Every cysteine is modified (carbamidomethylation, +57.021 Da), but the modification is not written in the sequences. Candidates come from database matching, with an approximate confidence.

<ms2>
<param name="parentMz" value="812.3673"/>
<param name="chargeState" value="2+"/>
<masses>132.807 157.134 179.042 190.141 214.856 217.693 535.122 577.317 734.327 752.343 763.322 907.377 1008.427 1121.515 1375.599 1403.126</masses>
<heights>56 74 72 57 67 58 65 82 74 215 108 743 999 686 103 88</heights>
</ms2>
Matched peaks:
y(6) 763.32
y(8) +GS 907.38
y(9) +T 1008.43
y(10) +L 1121.52
a(2) 157.13
Proposed peptide: ALGNM[+15.9949]LTGSDEQTDR
Assignment confidence: 80%
Also possible: AIGNM[+15.9949]LTGSDEQTDR - 10%

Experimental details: Species listed for the study: Spodoptera frugiperda and Trichoplusia ni. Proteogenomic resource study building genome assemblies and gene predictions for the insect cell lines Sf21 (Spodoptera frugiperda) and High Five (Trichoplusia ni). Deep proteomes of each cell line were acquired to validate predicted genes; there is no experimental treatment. Sample details: strain: High Five; material: cells; extract: tryptic peptides, high pH reversed-phase prefractionated; method: MaxQuant Andromeda peak list, HCD FTMS. Protease used: trypsin. Charge deconvolution was applied to those fragments whose charge was readable.